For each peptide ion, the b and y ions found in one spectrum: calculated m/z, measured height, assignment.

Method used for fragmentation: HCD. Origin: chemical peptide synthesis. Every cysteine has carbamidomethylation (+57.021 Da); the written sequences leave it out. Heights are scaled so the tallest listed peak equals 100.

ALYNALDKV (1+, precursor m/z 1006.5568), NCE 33
  822.4356;28.8 y7+
  659.3723;19.0 y6+
  545.3293;26.3 y5+
  533.2719;100.0 b5+
  474.2922;21.3 y4+
  462.2347;52.0 b4+
  361.2082;26.6 y3+
  348.1918;25.0 b3+
  246.1812;32.2 y2+
  185.1284;31.5 b2+

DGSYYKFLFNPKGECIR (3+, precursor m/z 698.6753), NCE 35
  1235.5731;2.2 b10+
  1233.6409;2.6 y10+
  1121.5303;7.9 b9+
  1120.5568;10.3 y9+
  989.9958;1.1 y16++
  974.4618;13.0 b8+
  973.4884;14.0 y8+
  961.4851;2.2 y15++
  917.9691;3.6 y14++
  861.3777;10.5 b7+
  859.4454;51.6 y7+
  836.4374;20.0 y13++
  762.3927;20.3 y6+
  754.9058;29.0 y12++
  714.3093;3.0 b6+
  690.8583;30.5 y11++
  634.2977;100.0 y5+
  617.3240;12.5 y10++
  586.2144;5.3 b5+
  577.2762;6.5 y4+
  560.7820;11.3 y9++
  487.2478;12.4 y8++
  448.2337;11.2 y3+
  430.2263;57.9 y7++
  423.1510;7.1 b4+
  381.7000;13.7 y6++
  288.2030;4.4 y2+
  260.0877;28.0 b3+
  175.1190;31.5 y1+
  173.0557;16.8 b2+

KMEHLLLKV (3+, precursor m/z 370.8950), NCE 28
  865.4964;22.0 b7+
  851.5349;6.1 y7+
  752.4124;36.6 b6+
  722.4923;12.1 y6+
  639.3283;28.9 b5+
  585.4334;24.7 y5+
  526.2442;98.0 b4+
  491.7914;39.8 y8++
  472.3493;57.9 y4+
  433.2519;12.2 b7++
  426.2711;10.4 y7++
  389.1853;12.6 b3+
  376.7098;13.7 b6++
  361.7498;23.3 y6++
  359.2653;48.6 y3+
  320.1678;11.0 b5++
  293.2203;6.1 y5++
  263.6258;19.2 b4++
  246.1812;100.0 y2+
  118.0863;62.1 y1+

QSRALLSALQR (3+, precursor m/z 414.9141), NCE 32
  871.5359;1.1 y8+
  827.4734;2.2 b8+
  800.4988;1.6 y7+
  756.4363;3.3 b7+
  687.4148;10.8 y6+
  669.4042;12.8 b6+
  574.3307;100.0 y5+
  557.8382;12.4 y10++
  556.3202;51.9 b5+
  514.3222;2.1 y9++
  487.2987;41.2 y4+
  443.2361;12.5 b4+
  416.2616;48.1 y3+
  378.7218;0.6 b7++
  372.1990;5.3 b3+
  344.2110;0.8 y6++
  335.2057;1.4 b6++
  303.1775;28.4 y2+
  287.6690;1.1 y5++
  278.6637;3.7 b5++
  244.1530;0.7 y4++
  222.1217;1.7 b4++
  216.0979;0.5 b2+
  208.6344;3.6 y3++
  186.6031;0.4 b3++
  175.1190;25.2 y1+

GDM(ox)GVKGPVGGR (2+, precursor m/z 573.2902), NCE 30
  857.4186;4.2 b9+
  826.4894;19.1 y9+
  769.4679;5.6 y8+
  670.3995;78.5 y7+
  661.2974;2.2 b7+
  544.7795;5.9 y11++
  542.3045;100.0 y6+
  487.2660;86.8 y10++
  485.2831;19.4 y5+
  476.1810;19.1 b5+
  413.7483;12.3 y9++
  385.2376;1.5 y8++
  377.1125;17.7 b4+
  335.7034;9.9 y7++
  320.0911;9.0 b3+
  289.1619;12.2 y3+
  232.1404;1.8 y2+
  175.1190;8.7 y1+

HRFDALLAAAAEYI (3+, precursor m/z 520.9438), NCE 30
  1267.6569;3.2 y12+
  1266.6589;3.9 b12+
  1066.5792;6.7 b10+
  995.5421;6.5 b9+
  924.5050;5.7 b8+
  853.4679;5.9 b7+
  740.3839;7.2 b6+
  715.3647;5.0 b13++
  633.8331;18.1 b12++
  569.3118;24.6 b11++
  533.7933;76.1 b10++
  498.2747;100.0 b9++
  462.7561;62.5 b8++
  427.2376;17.9 b7++
  370.6956;5.2 b6++
  295.1652;26.0 y2+
  132.1019;25.3 y1+

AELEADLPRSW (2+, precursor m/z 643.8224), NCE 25
  1086.5579;34.2 y9+
  1082.5476;2.9 b10+
  995.5156;4.0 b9+
  973.4738;72.3 y8+
  844.4312;100.0 y7+
  773.3940;62.4 y6+
  742.3618;12.7 b7+
  658.3671;35.1 y5+
  629.2777;15.8 b6+
  608.3038;2.2 y10++
  545.2831;93.5 y4+
  543.7825;30.5 y9++
  514.2507;9.1 b5+
  487.2405;2.4 y8++
  448.2303;4.0 y3+
  443.2137;19.4 b4+
  422.7192;0.9 y7++
  314.1711;37.2 b3+
  292.1292;4.1 y2+
  205.0972;3.8 y1+
  201.0870;52.6 b2+